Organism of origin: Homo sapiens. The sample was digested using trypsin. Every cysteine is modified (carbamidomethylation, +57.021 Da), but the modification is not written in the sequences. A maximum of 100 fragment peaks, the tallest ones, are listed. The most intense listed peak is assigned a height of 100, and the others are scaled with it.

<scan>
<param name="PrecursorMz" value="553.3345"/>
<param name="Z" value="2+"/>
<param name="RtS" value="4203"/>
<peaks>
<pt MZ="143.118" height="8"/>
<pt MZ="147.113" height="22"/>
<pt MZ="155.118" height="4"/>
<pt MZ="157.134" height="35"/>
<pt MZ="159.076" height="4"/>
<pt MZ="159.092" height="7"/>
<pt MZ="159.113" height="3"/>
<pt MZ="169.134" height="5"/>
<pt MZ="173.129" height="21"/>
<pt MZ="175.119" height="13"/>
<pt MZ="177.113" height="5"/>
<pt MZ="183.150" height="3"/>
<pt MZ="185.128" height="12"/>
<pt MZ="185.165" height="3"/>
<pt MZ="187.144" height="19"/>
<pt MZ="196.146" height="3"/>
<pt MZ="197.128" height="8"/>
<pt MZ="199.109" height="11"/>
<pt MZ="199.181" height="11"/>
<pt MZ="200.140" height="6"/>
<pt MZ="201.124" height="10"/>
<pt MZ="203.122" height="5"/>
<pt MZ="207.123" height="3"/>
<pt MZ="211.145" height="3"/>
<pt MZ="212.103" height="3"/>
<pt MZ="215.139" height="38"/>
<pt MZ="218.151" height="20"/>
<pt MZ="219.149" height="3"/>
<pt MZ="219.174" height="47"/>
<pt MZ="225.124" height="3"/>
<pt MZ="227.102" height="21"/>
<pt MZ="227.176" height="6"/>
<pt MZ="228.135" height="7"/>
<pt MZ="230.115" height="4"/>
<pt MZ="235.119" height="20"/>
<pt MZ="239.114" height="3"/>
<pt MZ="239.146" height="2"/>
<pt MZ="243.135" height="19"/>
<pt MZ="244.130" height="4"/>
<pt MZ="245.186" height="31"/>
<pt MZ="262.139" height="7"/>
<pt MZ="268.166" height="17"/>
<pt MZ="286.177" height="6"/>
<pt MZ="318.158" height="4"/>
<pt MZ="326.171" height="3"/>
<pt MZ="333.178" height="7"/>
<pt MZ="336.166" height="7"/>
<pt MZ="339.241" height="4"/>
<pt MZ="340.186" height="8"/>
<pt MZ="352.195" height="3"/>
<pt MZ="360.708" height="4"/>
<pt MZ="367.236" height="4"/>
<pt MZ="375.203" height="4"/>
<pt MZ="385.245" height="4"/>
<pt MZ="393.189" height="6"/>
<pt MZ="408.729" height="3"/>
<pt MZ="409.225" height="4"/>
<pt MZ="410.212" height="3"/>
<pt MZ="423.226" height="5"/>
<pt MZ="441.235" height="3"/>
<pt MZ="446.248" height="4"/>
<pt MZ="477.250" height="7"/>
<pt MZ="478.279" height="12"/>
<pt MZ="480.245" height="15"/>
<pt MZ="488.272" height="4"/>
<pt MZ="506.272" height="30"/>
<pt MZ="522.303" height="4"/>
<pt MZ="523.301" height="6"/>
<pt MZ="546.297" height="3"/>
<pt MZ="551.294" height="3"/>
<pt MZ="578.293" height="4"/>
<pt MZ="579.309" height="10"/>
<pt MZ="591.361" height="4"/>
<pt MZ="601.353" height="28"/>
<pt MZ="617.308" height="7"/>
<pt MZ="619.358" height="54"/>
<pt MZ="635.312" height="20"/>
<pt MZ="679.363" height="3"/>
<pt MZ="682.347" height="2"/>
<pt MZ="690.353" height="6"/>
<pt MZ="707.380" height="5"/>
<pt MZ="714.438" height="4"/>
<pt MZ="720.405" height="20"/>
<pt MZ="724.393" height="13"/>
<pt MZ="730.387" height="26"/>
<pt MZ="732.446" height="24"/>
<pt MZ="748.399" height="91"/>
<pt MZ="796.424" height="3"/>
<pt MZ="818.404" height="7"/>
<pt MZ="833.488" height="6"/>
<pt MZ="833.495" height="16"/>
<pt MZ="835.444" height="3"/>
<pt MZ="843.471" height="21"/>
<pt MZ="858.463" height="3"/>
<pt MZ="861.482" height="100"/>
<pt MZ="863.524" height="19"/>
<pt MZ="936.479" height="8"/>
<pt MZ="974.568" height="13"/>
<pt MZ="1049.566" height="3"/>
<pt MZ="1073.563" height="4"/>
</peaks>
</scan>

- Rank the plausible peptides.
  IEPHTGLLLL [99%]

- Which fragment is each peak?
  861.482 -> b8; 748.399 -> b7; 619.358 -> internal PHTGLL; 215.139 -> a2; 245.186 -> y2; 506.272 -> internal PHTGL; 730.387 -> b7-H2O; 843.471 -> b8-H2O; 635.312 -> b6; 720.405 -> a7; 863.524 -> y8; 243.135 -> b2; 974.568 -> b9; 340.186 -> b3; 336.166 -> internal PHT; 477.250 -> b4; 617.308 -> b6-H2O; 227.176 -> y2-H2O; 833.488 -> a8; 393.189 -> internal PHTG; 385.245 -> internal TGLL; 318.158 -> b6++; 578.293 -> b5; 225.124 -> b2-H2O

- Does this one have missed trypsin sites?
  Missed sites: 0.

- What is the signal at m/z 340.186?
  m/z 340.186 is identified as b3, representing the first 3 residues (IEP), charge 1+.

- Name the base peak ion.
  m/z 861.482 represents b8, namely the first 8 residues (IEPHTGLL), charge 1+.